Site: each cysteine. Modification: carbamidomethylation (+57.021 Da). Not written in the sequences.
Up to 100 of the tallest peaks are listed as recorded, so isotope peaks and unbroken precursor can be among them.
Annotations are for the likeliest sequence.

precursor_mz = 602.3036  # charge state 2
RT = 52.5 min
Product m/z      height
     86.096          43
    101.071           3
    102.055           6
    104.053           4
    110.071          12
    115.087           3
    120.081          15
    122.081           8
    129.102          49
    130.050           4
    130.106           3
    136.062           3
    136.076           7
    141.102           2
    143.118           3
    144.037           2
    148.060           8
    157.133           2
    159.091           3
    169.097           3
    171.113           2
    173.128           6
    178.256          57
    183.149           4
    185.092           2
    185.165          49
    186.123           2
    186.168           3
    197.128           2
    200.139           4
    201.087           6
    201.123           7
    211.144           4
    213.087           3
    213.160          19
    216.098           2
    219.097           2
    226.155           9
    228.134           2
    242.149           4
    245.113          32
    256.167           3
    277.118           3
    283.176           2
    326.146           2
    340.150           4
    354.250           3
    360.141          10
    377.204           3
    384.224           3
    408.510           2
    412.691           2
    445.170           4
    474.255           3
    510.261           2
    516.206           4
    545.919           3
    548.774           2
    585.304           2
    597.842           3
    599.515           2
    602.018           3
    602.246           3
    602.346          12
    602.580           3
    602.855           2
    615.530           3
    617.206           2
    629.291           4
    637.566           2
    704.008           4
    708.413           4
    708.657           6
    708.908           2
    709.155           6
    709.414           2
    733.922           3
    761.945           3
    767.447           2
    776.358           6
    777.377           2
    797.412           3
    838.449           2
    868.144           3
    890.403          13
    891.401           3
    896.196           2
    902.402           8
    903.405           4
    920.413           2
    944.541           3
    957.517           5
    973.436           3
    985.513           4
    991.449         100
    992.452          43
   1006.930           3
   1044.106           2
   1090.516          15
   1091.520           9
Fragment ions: no assignments
Sequence: not identified
Measured neutral mass: 1202.593 Da

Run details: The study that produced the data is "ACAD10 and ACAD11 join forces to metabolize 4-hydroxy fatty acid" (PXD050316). This one is from Homo sapiens. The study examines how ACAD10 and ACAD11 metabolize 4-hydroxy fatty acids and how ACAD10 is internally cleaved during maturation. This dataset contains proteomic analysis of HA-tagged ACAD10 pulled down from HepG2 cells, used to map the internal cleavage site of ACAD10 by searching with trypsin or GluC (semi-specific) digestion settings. Sample details: material: cell lysate affinity pull-down; extract: anti-HA pull-down. Enzymatic digestion was performed using Glu-C. Acquisition: HCD on Orbitrap Fusion Lumos.